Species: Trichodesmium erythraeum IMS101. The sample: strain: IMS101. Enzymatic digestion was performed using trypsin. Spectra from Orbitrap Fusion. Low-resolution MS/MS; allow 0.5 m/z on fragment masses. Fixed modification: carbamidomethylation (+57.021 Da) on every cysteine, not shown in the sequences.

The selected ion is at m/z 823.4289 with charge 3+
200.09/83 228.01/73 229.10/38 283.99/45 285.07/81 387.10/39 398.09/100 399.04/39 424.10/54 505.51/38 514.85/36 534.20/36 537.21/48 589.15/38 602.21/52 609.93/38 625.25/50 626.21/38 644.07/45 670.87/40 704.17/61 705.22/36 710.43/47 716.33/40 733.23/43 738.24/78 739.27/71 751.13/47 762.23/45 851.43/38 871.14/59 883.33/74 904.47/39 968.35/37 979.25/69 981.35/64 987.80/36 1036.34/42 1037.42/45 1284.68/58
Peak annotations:
- 738.24: y6+
- 1036.34: y10+
- 228.01: b2+
- 285.07: b3+
- 398.09: b4+
- 851.43: b9+
- 200.09: a2+
- 625.25: b7+ or y5+
- 979.25: y9+ or y19++
Peptide call: NLGLIGGLLM[Oxidation]VTSFGPGSISFDEK [good]
Modifications: oxidation on M10
Chemical formula: C111H178N26O35S
Theoretical neutral mass: 2467.2669 Da
Mass error: -0.8 ppm
Share of listed intensity explained: 30%
Bonds covered: 6 of 23
Protein: DoxX (Tery_2645, Q111I4)
Position in protein: 102-125
Species: Trichodesmium erythraeum
Measured neutral mass: 2467.265 Da
Order not fixed by the main ion series: N1-L2, I5-L9, M10-F14, G15-S18, I19-K24